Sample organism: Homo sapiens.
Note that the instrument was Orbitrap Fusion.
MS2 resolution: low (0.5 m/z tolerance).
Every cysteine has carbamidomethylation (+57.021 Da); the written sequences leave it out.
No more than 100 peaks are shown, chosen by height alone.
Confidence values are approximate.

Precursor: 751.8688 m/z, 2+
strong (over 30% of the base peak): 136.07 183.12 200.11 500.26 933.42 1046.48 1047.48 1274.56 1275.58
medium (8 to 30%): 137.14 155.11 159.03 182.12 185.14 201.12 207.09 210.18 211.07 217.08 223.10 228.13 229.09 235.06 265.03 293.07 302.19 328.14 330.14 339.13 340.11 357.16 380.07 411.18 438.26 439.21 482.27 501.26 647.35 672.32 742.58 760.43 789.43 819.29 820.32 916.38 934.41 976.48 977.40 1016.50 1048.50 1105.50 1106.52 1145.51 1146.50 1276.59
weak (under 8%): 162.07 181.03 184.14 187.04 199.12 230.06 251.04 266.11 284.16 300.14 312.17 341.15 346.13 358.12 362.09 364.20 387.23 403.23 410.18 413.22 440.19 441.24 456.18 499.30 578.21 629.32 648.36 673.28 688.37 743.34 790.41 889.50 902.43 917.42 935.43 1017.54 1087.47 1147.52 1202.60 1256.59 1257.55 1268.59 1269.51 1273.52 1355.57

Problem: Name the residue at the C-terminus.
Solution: Lysine (K)

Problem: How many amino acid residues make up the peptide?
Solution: Residues: 12.

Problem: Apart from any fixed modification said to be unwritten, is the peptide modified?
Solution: Yes, namely a heavy SILAC label on K12.

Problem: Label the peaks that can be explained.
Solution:
- Imm-Y, 136.07
- y(1), 155.11
- a(2), 207.09
- b(2)-H2O, 217.08
- b(2), 235.06
- y(2)-H2O, 284.16
- y(2), 302.19
- b(3)-H2O, 380.07
- y(3), 403.23
- y(4)-H2O, 482.27
- a(4), 499.30
- y(4), 500.26
- y(4) isotope, 501.26
- y(5)-H2O, 629.32
- y(5), 647.35
- y(5) isotope, 648.36
- y(6), 760.43
- y(7), 889.50
- y(8), 976.48
- y(8) isotope, 977.40
- y(9)-H2O, 1087.47
- y(9), 1105.50
- y(9) isotope, 1106.52
- y(10), 1268.59
- y(10) isotope, 1269.51
- y(11), 1355.57

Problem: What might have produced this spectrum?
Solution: FSYESELFPTFK(+8)
Confidence: 0.99
Close rivals: none found

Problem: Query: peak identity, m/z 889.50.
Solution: At m/z 889.50: y(7), corresponding to the last 7 residues (ELFPTFK), charge 1+.

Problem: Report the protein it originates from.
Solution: Serine/threonine-protein kinase RIO2 (RIOK2, Q9BVS4), residues 277 to 288.

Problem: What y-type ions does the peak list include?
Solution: y1, y2, y3, y4, y5, y6, y7, y8, y9, y10 and y11.

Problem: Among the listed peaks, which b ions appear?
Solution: b2.